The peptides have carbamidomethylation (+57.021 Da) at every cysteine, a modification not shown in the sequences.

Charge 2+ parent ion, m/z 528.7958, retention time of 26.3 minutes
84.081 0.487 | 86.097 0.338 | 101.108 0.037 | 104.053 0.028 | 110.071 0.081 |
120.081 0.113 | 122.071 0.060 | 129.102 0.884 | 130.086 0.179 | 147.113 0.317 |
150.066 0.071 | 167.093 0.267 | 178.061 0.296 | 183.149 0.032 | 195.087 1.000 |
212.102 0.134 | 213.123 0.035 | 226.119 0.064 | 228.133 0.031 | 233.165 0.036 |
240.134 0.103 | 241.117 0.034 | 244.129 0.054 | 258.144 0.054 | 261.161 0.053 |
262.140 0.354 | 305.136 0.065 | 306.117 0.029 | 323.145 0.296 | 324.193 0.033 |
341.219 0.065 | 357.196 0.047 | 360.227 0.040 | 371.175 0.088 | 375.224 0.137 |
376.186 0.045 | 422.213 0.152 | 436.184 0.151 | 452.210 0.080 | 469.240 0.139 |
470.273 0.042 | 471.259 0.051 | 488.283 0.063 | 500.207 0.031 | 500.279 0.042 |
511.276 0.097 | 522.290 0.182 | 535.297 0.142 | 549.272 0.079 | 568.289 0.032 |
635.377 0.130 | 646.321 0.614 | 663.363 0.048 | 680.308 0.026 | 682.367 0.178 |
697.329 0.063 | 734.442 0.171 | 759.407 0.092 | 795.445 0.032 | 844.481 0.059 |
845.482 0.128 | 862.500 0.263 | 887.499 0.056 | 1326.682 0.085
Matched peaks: 84.081: immonium K-NH3; 86.097: immonium L/I; 101.108: immonium K; 110.071: immonium H; 120.081: immonium F; 129.102: y1-H2O; 130.086: y1-NH3; 147.113: y1; 167.093: a2; 195.087: b2; 228.133: internal QV; 233.165: internal LF-CO; 244.129: y2-H2O; 261.161: internal LF; 262.140: y2; 305.136: b3-H2O; 306.117: b3-NH3; 323.145: b3; 341.219: internal QVL; 360.227: internal VLF; 375.224: y3; 376.186: internal FID; 422.213: b4; 488.283: internal QVLF; 500.279: y8(2+); 522.290: y4; 535.297: b5; 635.377: y5; 682.367: b6; 734.442: y6; 795.445: b7; 844.481: y7-H2O; 845.482: y7-NH3; 862.500: y7
Potential peptides:
* GHQVLFIDK (very high, 99%)
Mods: none | Formula: C49H77N13O13 | Calculated monoisotopic mass: 1055.5764 Da | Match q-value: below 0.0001 | Protein: histidine kinase (SMACR_00616, A0A8S8ZHC5) | Protein positions: 956-964 | Protein's organism: Sordaria macrospora | Precursor neutral mass: 1055.577 Da | Order not shown by the fragments: none

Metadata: Organism(s): Sordaria macrospora. Sample details: strain: R19027 (wild type); genotype: wild type; genome: PRJNA391581; material: mycelium; time: 7 days; medium: BMM liquid medium; method: trypsin digestion, pH 8. Protease: trypsin.